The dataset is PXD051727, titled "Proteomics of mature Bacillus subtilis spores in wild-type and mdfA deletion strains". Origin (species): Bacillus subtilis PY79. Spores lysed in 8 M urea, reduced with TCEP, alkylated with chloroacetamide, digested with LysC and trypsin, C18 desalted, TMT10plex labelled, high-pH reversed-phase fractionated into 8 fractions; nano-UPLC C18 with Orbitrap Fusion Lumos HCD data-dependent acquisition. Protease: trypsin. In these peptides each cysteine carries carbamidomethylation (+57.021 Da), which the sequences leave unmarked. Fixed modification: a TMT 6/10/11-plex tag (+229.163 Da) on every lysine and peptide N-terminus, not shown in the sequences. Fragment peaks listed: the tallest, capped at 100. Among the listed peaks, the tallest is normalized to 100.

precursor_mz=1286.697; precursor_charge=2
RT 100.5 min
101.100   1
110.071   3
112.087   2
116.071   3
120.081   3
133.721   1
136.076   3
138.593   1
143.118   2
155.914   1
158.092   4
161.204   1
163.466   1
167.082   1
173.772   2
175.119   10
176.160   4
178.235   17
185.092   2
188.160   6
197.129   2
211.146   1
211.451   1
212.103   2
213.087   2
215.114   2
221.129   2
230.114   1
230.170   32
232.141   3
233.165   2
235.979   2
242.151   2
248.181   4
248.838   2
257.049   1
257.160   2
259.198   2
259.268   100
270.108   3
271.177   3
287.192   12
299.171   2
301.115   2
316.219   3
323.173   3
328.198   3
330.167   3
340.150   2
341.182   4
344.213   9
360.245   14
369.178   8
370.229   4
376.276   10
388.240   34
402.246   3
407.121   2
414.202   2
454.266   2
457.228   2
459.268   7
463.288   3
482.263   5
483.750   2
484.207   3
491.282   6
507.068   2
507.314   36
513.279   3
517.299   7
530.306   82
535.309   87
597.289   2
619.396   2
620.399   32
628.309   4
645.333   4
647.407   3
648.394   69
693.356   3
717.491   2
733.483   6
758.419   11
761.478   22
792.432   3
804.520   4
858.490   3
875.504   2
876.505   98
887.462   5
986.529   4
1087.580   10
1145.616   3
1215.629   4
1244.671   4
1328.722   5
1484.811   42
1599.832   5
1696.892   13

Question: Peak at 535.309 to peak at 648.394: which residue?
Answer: With a residue mass of 113.084, leucine or isoleucine (L/I) matches the gap of 113.085.

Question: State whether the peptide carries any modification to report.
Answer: Yes. On the peptide: deamidation on N17.

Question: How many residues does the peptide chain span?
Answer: It contains 23 residues.

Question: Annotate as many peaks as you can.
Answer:
- y1, 175.119
- y2, 232.141
- y4, 402.246
- y5, 459.268
- y6, 530.306
- y7, 645.333
- y8, 758.419
- y9, 887.462
- y10, 986.529
- y11, 1087.580
- y12, 1215.629
- y13, 1328.722
- y15, 1484.811
- y16, 1599.832
- y17, 1696.892
- b1, 287.192
- b2, 388.240
- b3, 535.309
- b4, 648.394
- b5, 761.478
- b6, 876.505
- b9, 1145.616
- b10, 1244.671
- y1-NH3, 158.092
- y2-NH3, 215.114
- y3-NH3, 328.198
- y6-NH3, 513.279
- y7-NH3, 628.309
- b2-H2O, 370.229
- b3-H2O, 517.299
- b6-H2O, 858.490
- a1, 259.198
- a2, 360.245
- a3, 507.314
- a4, 620.399
- a5, 733.483
- internal-DP-CO, 185.092
- internal-QT-H2O, 212.103
- internal-DP, 213.087
- internal-QT, 230.114
- internal-IQ, 242.151
- internal-PDG, 270.108
- internal-AGGI, 299.171
- internal-N(deam)AGG, 301.115
- internal-TVE, 330.167
- internal-PDGV, 369.178
- internal-VEIN(deam), 457.228
- internal-PDGVI, 482.263
- R-NH3 immonium, 112.087
- F immonium, 120.081
- whole tag, 230.170

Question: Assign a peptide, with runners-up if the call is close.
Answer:
- GTFIIDPDGVIQTVEIN(deam)AGGIGR	high

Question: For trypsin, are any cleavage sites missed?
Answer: No.

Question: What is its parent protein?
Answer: Alkyl hydroperoxide reductase C (ahpC, P80239), residues 121 to 143.

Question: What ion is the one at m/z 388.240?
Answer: At m/z 388.240 the ion is b2, which denotes the first 2 residues (GT), charge 1+.

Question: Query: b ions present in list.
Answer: b1, b2, b3, b4, b5, b6, b9 and b10.